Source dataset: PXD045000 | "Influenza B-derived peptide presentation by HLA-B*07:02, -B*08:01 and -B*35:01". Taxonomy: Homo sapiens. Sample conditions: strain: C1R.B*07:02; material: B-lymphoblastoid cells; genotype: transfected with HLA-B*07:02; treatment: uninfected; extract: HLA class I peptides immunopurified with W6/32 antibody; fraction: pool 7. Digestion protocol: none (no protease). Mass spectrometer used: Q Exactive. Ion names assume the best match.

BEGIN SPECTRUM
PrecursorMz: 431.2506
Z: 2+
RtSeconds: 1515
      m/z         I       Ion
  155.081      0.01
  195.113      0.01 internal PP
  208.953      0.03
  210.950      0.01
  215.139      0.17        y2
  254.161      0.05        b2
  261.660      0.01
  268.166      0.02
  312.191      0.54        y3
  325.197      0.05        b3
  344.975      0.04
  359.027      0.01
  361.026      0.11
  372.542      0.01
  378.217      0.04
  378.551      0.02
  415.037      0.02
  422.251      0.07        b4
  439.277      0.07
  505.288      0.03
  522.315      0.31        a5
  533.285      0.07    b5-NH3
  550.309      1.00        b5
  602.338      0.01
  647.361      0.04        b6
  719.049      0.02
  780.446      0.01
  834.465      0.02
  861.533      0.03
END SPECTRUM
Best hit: RPAPQPPV
Confidence: almost certain, 99%
Other contenders: none
PTMs: none
Calculated mass: 860.4868 Da
Matched intensity: 81%
Source protein: Protein ZNRD2 (ZNRD2, O60232)
Protein positions: 112-119
Taxon: Homo sapiens
Precursor neutral mass: 860.487 Da